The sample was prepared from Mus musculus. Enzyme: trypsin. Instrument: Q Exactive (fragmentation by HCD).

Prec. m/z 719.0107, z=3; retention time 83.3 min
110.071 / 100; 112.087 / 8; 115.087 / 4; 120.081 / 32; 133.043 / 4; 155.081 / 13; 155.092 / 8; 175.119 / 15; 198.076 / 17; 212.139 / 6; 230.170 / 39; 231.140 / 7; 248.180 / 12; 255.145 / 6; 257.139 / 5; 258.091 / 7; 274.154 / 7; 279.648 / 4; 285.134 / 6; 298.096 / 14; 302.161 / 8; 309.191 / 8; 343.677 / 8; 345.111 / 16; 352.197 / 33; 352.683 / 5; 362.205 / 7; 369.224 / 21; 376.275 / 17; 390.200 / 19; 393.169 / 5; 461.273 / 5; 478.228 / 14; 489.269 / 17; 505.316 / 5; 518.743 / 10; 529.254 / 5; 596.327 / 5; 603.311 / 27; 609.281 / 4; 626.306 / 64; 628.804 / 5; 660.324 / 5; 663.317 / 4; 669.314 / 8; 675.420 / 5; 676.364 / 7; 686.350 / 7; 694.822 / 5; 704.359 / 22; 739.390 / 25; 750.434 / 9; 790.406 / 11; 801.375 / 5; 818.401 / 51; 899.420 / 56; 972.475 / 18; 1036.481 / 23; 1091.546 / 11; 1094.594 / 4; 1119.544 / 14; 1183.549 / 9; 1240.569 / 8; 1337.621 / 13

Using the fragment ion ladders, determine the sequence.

The precursor m/z of 719.0107 at charge 3+ translates to a neutral mass of 2154.010 Da.

y fragments, read from the C-terminus, starting with one water and one proton (19.018):
y1 175.119: +156.101 = R
y3 369.224: +194.105 = maybe P + P
y4 529.254: +160.030 = C(+57.02)
y5 626.306: +97.052 = P
y6 739.390: +113.084 = L/I
y7 899.420: +160.030 = C(+57.02)
y8 1036.481: +137.061 = H
y9 1183.549: +147.068 = F
y10 1240.569: +57.020 = G
y11 1337.621: +97.052 = P
From the end of the y ladder to the whole peptide (MH+): 817.40 = a stretch of undetermined residues

b series, read from the N-terminus, starting from a proton (1.007):
b1 390.200: +389.193 = C(+57.02) with the terminal +229.16
b2 489.269: +99.069 = V
b3 603.311: +114.042 = N
b4 704.359: +101.048 = T
b5 818.401: +114.042 = N
b7 972.475: +154.074 = a gap consistent with G + P
b8 1119.544: +147.069 = F

Result: [+229.1629]-C[+57.0215]VNTNPGFHC[+57.0215]LPC[+57.0215]<194.105>R, incomplete where a mass is shown. Each L may be isoleucine.

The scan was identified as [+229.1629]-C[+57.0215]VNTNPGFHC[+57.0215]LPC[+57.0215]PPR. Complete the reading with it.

194.105 = PP (calculated 194.106)
The whole peptide comes to 2154.012 Da, against 2154.010 measured.

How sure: 0.99
Peak assignments: {"imm(H)": 110.071, "imm(R-NH3)": 112.087, "imm(F)": 120.081, "imm(C(cam))": 133.043, "internal PG": 155.081, "y1": 175.119, "tag ion": 230.170, "y2-NH3": 255.145, "internal FH-CO": 257.139, "internal PC[+57.0215]": 258.091, "internal FH": 285.134, "internal HC[+57.0215]": 298.096, "y3-NH3": 352.197, "a1": 362.205, "y3": 369.224, "b1": 390.200, "a2": 461.273, "b2": 489.269, "y8²⁺": 518.743, "y4": 529.254, "b3": 603.311, "y5-NH3": 609.281, "y5": 626.306, "b9²⁺": 628.804, "y11²⁺": 669.314, "a4": 676.364, "b4-H2O": 686.350, "b4": 704.359, "y6": 739.390, "a5": 790.406, "b5-NH3": 801.375, "b5": 818.401, "y7": 899.420, "b7": 972.475, "y8": 1036.481, "a8": 1091.546, "b8": 1119.544, "y9": 1183.549, "y10": 1240.569, "y11": 1337.621}